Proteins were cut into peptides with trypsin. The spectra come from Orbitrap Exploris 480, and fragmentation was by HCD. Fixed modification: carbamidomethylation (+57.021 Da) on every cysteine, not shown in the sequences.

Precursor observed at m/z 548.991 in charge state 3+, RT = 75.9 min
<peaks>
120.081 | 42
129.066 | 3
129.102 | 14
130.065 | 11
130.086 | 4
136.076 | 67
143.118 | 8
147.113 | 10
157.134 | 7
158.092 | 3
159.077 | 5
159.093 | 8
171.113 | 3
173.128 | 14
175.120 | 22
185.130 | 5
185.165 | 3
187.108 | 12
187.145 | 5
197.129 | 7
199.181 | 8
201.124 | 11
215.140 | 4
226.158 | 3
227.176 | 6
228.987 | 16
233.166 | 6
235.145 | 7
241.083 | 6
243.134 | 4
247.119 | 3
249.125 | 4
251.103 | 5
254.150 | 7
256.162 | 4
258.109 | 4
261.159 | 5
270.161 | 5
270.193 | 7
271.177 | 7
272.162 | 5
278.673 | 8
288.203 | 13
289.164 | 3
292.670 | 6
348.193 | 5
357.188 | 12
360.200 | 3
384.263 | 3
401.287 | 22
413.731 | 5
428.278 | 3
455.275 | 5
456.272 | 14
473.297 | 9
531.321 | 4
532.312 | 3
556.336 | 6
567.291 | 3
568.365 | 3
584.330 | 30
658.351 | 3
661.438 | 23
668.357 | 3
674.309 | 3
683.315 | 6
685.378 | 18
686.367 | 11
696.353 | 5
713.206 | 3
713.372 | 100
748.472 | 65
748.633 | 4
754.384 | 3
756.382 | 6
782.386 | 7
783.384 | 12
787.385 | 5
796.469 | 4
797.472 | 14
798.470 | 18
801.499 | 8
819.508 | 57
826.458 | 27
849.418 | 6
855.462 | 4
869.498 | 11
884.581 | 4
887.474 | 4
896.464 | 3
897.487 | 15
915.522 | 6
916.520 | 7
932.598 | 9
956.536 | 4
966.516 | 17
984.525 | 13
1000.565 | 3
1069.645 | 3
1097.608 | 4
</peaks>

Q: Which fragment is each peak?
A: 175.120 (y1 +R), 288.203 (y2 +I), 401.287 (y3 +L), 661.438 (y5 +LF), 748.472 (y6 +S), 819.508 (y7 +A), 932.598 (y8 +I), 531.321 (y9 2+ +E), 270.193 (b2 +RL), 456.272 (b3 +W), 584.330 (b4 +Q), 292.670 (b4 2+), 713.372 (b5 +E), 357.188 (b5 2+), 826.458 (b6 +I), 413.731 (b6 2+), 897.487 (b7 +A), 984.525 (b8 +S), 1097.608 (b9 +L), 158.092 (y1-NH3), 271.177 (y2-NH3), 384.263 (y3-NH3), 801.499 (y7-H2O), 696.353 (b5-NH3), 966.516 (b8-H2O), 428.278 (a3), 556.336 (a4), 685.378 (a5), 869.498 (a7), 956.536 (a8), 157.134 (int. IA-CO), 159.077 (int. AS), 173.128 (int. SL-CO), 185.130 (int. IA), 199.181 (int. LI-CO), 201.124 (int. SL), 215.140 (int. EI-CO), 227.176 (int. LI), 233.166 (int. LF-CO), 243.134 (int. EI), 254.150 (int. IAS-H2O), 258.109 (int. QE), 261.159 (int. LF), 272.162 (int. IAS), 348.193 (int. SLF), 120.081 (imm. F), 159.093 (imm. W)

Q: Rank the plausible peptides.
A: RLWQEIASLFLIR, probability 99%

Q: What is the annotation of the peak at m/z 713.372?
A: The ion b5 gives the peak at m/z 713.372; it corresponds to the first 5 residues (RLWQE), charge 1+.

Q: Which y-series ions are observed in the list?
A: y1, y2, y3, y5, y6, y7, y8 and y9.

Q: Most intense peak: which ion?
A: The signal at m/z 713.372 is annotated b5: the first 5 residues (RLWQE), charge 1+.